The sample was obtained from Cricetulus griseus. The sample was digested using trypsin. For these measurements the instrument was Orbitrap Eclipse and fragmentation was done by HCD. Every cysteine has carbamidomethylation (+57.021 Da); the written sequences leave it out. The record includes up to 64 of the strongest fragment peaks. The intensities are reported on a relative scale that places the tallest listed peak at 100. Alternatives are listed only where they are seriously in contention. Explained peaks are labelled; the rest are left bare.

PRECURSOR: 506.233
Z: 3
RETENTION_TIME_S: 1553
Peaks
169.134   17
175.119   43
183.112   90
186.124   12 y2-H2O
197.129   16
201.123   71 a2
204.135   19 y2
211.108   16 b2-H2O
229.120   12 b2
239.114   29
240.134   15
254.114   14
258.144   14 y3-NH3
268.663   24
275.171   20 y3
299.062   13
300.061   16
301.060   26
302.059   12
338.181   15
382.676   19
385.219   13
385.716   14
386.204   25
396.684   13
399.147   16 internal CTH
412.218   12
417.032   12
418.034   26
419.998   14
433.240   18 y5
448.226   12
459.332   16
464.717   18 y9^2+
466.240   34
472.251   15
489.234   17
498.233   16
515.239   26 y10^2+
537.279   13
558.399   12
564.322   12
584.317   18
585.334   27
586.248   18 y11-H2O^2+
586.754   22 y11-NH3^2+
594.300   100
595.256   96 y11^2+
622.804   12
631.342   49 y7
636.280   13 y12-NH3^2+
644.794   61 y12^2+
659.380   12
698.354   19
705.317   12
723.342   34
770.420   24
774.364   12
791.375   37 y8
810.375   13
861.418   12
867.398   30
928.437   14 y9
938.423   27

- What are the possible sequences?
  EVVCTHCPTGTAGK
Confidence in the match: near certain, 99%

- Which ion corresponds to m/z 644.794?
  m/z 644.794, ion y12^2+, the last 12 residues (VCTHCPTGTAGK), charge 2+.

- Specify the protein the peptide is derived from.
  Laminin subunit gamma-1 (Lamc1, A0A8C2LYC0), residues 787 to 800 (shared; other genes: 1).

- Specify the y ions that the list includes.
  y2, y3, y5, y7, y8, y9, y10, y11 and y12.

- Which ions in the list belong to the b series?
  b2.